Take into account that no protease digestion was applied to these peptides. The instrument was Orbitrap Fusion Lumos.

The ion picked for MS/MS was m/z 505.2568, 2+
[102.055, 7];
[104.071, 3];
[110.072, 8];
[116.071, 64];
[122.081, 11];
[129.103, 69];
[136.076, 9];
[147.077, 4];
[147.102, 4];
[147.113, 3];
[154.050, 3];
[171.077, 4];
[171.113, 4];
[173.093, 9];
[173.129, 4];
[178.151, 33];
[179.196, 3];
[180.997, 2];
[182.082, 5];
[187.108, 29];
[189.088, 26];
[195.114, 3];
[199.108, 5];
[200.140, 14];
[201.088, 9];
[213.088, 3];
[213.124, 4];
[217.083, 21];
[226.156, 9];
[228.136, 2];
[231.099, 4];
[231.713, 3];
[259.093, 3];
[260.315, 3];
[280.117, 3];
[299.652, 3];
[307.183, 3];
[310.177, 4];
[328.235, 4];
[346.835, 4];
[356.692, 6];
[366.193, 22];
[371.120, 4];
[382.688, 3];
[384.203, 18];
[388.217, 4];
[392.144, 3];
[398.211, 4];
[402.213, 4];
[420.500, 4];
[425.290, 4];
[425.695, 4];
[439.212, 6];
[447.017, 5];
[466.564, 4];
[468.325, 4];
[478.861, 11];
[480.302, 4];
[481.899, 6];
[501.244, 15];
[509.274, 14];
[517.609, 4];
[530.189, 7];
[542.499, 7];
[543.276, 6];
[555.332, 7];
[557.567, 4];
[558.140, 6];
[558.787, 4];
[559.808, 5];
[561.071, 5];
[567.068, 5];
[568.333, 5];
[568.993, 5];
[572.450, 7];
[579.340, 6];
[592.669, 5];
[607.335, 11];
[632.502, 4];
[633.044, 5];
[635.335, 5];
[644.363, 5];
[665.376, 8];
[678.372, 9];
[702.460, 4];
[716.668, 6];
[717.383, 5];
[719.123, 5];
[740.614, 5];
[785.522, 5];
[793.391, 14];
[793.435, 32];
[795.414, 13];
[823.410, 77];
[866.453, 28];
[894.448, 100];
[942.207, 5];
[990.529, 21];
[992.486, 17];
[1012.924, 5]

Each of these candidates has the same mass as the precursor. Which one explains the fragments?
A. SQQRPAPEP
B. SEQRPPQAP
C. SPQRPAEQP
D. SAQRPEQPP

Pick B, SEQRPPQAP. Matched fragment ions of the b and y series: 2 for A, 10 for B, 2 for C and 3 for D.

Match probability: 0.99
Peak annotations:
b8 894.448
b7 823.410
y1 116.071
y7 793.435
y2 187.108
a8 866.453
a2 189.088
b2 217.083
b4 501.244
y5 509.274
a7 795.414
y6 665.376
imm. E 102.055
b8-NH3++ 439.212
b5++ 299.652